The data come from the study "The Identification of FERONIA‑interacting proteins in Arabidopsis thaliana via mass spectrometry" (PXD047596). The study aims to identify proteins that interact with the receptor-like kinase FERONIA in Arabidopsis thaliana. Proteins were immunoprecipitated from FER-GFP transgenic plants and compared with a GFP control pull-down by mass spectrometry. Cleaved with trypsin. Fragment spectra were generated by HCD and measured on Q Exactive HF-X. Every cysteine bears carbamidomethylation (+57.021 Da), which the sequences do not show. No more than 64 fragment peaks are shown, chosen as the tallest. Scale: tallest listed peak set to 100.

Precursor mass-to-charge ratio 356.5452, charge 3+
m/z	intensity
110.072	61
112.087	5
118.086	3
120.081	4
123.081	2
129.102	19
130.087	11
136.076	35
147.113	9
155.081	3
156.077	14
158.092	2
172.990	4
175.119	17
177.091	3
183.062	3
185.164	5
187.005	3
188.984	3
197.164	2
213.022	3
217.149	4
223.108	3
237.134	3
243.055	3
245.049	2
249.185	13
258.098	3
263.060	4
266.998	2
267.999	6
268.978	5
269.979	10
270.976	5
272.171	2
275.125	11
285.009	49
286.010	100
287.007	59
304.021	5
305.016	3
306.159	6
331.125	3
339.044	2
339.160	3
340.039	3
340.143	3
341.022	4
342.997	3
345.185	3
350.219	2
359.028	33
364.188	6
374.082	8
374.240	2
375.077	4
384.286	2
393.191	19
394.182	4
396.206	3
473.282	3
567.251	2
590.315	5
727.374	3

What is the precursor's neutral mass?
1066.614 Da, where the mass equals 3 times (m/z − 1.00728).

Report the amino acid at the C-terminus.
Lysine, K.

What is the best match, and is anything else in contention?
KLVHTDNLK (95%)

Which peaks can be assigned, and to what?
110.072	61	immonium H
112.087	5	n/a
118.086	3	n/a
120.081	4	n/a
123.081	2	n/a
129.102	19	y1-H2O
130.087	11	y1-NH3
136.076	35	n/a
147.113	9	y1
155.081	3	n/a
156.077	14	n/a
158.092	2	n/a
172.990	4	n/a
175.119	17	n/a
177.091	3	n/a
183.062	3	n/a
185.164	5	n/a
187.005	3	n/a
188.984	3	n/a
197.164	2	n/a
213.022	3	n/a
217.149	4	n/a
223.108	3	n/a
237.134	3	n/a
243.055	3	n/a
245.049	2	n/a
249.185	13	n/a
258.098	3	n/a
263.060	4	n/a
266.998	2	n/a
267.999	6	n/a
268.978	5	n/a
269.979	10	n/a
270.976	5	n/a
272.171	2	n/a
275.125	11	n/a
285.009	49	n/a
286.010	100	n/a
287.007	59	n/a
304.021	5	n/a
305.016	3	n/a
306.159	6	n/a
331.125	3	n/a
339.044	2	n/a
339.160	3	n/a
340.039	3	n/a
340.143	3	n/a
341.022	4	n/a
342.997	3	n/a
345.185	3	n/a
350.219	2	n/a
359.028	33	n/a
364.188	6	y6++
374.082	8	n/a
374.240	2	y3
375.077	4	n/a
384.286	2	n/a
393.191	19	n/a
394.182	4	n/a
396.206	3	b7-NH3++
473.282	3	n/a
567.251	2	n/a
590.315	5	y5
727.374	3	y6

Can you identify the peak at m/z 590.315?
The signal at m/z 590.315 is annotated y5: the last 5 residues (TDNLK), charge 1+.

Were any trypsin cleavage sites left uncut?
1; cleavage was missed after K1.

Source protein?
Protein NRT1/ PTR FAMILY 8.1 (NPF8.1, Q9M390), residues 285 to 293.